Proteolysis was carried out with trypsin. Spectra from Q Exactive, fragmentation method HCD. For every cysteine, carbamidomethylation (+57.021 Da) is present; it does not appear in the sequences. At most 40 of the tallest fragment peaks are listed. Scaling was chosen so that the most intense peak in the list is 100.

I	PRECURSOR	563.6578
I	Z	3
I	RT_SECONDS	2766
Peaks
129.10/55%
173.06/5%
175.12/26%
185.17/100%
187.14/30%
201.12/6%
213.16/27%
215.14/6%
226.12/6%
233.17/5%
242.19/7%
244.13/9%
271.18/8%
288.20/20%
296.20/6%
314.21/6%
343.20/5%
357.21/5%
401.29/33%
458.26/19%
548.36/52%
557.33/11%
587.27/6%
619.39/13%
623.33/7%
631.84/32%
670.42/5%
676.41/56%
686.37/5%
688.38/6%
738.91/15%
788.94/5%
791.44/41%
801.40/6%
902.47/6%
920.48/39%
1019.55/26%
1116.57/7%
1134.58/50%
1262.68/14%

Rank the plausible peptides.
LVTLKDVEDGAFLLR (very strong)

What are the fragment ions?
internal DG 173.06 | y1 175.12 | a2 185.17 | internal TL-CO 187.14 | internal VT 201.12 | b2 213.16 | internal TL 215.14 | internal LK 242.19 | internal KD 244.13 | y2-NH3 271.18 | y2 288.20 | b3-H2O 296.20 | b3 314.21 | internal KDV 343.20 | internal LKD 357.21 | y3 401.29 | internal TLKD 458.26 | y4 548.36 | y5 619.39 | y11-NH3++ 623.33 | y11++ 631.84 | b6 670.42 | y6 676.41 | y12++ 688.38 | y13++ 738.91 | y7 791.44 | y8-H2O 902.47 | y8 920.48 | y9 1019.55 | y10-H2O 1116.57 | y10 1134.58 | y11 1262.68